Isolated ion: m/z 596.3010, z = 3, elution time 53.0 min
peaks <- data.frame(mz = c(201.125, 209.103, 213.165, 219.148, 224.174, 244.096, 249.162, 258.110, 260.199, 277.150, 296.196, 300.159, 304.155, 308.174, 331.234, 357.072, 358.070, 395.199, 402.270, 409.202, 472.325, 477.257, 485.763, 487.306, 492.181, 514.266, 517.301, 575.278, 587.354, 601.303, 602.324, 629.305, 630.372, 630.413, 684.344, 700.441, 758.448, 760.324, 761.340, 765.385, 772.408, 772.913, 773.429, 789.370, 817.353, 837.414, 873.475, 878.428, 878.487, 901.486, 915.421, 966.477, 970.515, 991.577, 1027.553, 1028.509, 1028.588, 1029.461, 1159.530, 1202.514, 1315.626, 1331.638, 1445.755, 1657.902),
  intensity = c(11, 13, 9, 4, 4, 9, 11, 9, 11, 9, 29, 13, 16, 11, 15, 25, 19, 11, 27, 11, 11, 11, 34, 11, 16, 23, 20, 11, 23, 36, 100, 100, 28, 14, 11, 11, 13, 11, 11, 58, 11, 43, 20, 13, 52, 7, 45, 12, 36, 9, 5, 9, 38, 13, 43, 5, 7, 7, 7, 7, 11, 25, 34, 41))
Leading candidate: AHVTGYMGPDQLDAALK [99%]
Modifications: none | Intensity explained: 39% | Bond coverage: 12 of 16 | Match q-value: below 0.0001 | Order taken from the database: A1-H2, T4-Y6, L16-K17
Peak assignments:
mz,ion
260.199,y2
331.234,y3
402.270,y4
517.301,y5
630.372,y6
758.448,y7
873.475,y8
970.515,y9
485.763,y9^2
1027.553,y10
514.266,y10^2
209.103,b2
308.174,b3
629.305,b6
817.353,b8
1029.461,b10
477.257,y9-NH3^2
789.370,a8
258.110,int. DAA

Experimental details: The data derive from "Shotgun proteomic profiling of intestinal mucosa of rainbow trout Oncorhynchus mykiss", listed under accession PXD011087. Sample: Oncorhynchus mykiss. Sample conditions: material: posterior intestinal mucosa; treatment: Yersinia ruckeri biotype 1 (CSF007-82) bath exposure; time: 3 days post exposure; extract: FASP tryptic digest. The proteins underwent trypsin digestion. Run on TripleTOF 5600.